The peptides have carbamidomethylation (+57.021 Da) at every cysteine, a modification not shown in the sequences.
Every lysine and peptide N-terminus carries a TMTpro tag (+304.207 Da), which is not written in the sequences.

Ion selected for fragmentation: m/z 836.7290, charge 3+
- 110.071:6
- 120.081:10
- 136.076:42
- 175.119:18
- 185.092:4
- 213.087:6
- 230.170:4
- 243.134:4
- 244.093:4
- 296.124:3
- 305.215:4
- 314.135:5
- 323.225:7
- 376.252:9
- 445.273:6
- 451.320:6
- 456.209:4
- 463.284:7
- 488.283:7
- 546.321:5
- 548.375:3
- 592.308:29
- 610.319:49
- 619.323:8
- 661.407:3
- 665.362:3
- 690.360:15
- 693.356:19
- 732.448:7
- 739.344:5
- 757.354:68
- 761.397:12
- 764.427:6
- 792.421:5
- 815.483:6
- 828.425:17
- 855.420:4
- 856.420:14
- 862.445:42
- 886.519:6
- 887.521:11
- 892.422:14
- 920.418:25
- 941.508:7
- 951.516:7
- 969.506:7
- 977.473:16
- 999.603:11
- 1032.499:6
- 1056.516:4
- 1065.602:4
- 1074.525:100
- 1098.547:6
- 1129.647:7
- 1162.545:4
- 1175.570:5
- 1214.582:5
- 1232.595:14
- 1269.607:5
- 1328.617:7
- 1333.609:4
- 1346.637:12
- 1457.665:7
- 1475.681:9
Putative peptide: ASM[Oxidation]M[Oxidation]YLENGTPDTAAMALER, very high, 99%
Monoisotopic mass: 2507.1667 Da
Precursor mass error: -0.6 ppm
Share of listed intensity explained: 81%
Bond coverage: 17 of 19
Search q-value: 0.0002
Order taken from the database: A17-E19
Peak labels: 1074.525 -> y10; 757.354 -> b4; 610.319 -> b3; 862.445 -> y8; 136.076 -> immonium Y; 592.308 -> b3-H2O; 920.418 -> b5; 693.356 -> b4-CH4SO; 175.119 -> y1; 977.473 -> y9; 690.360 -> y6; 856.420 -> b5-CH4SO; 892.422 -> a5; 1232.595 -> y12; 761.397 -> y7; 1346.637 -> y13; 376.252 -> b1; 1475.681 -> y14; 619.323 -> y5; 463.284 -> b2; 488.283 -> y4; 1457.665 -> y14-H2O; 969.506 -> b6-CH4SO; 1328.617 -> y13-H2O; 1098.547 -> b7-CH4SO; 213.087 -> internal PD; 445.273 -> b2-H2O; 739.344 -> b4-H2O; 546.321 -> b3-CH4SO; 314.135 -> internal TPD; 1269.607 -> b9-CH4SO; 1175.570 -> y11; 1214.582 -> y12-H2O; 456.209 -> internal PDTAA; 1162.545 -> b7; 1333.609 -> b9; 305.215 -> tag ion; 243.134 -> internal LE; 244.093 -> internal EN; 1056.516 -> y10-H2O; 185.092 -> internal PD-CO; 296.124 -> internal TPD-H2O

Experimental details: Organism: Rattus norvegicus. Experimental condition: material: hippocampus; time: young adult (8 weeks old at start); tmt mix: ethanol gavage and water gavage rats; fraction: 13. The digest was prepared with trypsin. Recorded on Q Exactive HF.